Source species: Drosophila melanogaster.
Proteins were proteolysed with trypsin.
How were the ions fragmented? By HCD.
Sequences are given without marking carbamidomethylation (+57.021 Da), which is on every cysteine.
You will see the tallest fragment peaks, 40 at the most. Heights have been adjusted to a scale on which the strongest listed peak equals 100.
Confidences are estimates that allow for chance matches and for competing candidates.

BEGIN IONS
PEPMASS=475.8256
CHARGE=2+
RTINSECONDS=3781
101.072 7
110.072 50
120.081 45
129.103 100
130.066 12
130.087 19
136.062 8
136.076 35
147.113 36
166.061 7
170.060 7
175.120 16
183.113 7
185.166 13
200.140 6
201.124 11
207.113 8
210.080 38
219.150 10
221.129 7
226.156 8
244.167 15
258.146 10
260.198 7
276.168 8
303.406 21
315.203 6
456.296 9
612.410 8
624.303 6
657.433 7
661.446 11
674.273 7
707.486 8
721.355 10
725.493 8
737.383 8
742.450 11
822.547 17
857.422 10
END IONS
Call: KPLVVVAPK
Conf.: almost certain
Formula: C46H83N11O10
Calculated monoisotopic mass: 949.6324 Da
Precursor mass error: +4.4 ppm
Explained intensity: 35%
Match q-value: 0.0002
Organism: Drosophila melanogaster
Observed mass: 949.637 Da
Peak labels:
129.103: y1-H2O
147.113: y1
130.087: y1-NH3
822.547: y8
244.167: y2
725.493: y7
226.156: b2
612.410: y6
707.486: b7
315.203: y3